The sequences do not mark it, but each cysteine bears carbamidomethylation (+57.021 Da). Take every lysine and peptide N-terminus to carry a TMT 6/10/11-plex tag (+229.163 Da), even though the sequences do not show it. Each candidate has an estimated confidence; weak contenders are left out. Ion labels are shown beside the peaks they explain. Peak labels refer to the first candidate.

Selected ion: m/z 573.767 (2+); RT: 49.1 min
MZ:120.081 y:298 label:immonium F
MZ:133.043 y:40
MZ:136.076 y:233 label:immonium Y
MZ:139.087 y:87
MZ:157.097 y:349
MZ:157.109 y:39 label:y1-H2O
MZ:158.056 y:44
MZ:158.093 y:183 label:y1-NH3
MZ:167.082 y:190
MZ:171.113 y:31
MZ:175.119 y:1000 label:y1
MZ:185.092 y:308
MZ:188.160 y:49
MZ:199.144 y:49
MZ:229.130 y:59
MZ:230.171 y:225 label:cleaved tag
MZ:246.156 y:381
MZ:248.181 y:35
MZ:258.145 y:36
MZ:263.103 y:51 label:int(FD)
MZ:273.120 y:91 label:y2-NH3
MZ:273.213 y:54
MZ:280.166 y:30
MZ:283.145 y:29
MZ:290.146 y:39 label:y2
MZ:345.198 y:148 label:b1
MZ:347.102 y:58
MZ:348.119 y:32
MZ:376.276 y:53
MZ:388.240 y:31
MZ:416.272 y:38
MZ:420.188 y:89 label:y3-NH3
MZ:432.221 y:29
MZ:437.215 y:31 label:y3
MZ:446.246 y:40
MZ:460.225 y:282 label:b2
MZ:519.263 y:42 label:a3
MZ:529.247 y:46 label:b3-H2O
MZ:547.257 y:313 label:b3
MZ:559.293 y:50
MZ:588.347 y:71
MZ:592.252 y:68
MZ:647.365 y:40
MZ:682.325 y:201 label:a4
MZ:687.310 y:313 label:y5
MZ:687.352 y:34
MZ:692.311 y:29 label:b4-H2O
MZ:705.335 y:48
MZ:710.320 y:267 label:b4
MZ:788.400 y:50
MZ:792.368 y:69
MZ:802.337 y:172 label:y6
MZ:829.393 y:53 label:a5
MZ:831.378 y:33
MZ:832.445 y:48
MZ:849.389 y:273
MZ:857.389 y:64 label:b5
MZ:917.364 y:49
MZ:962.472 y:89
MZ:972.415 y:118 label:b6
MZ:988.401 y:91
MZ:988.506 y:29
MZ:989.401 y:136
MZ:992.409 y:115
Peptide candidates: {"DDSYFDR": "99%"}
Modified residues: only the fixed ones
Elemental formula: C47[13C]4H72N11[15N]O18
Monoisotopic mass: 1145.5192 Da
Explained intensity: 56%
Protein: Nuclear receptor coactivator 5 (Ncoa5, Q91W39)
Location: 141-147
Precursor neutral mass: 1145.519 Da
Residues the ladder does not order: none
Apparently also in the isolation window: DVDGATLAR, 2+, precursor 573.82. Ions: y2 246.156, b3 559.293, y6 588.347, b5 687.352, b6 788.400

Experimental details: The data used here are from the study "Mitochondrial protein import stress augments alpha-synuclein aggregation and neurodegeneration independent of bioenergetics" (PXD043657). Source species: Mus musculus. Conditions of this sample: material: spinal cord, Triton X-100 insoluble fraction; extract: 0.5% Triton X-100 insoluble fraction. Proteolysis was carried out with trypsin. Acquisition instrument: Orbitrap Fusion Lumos.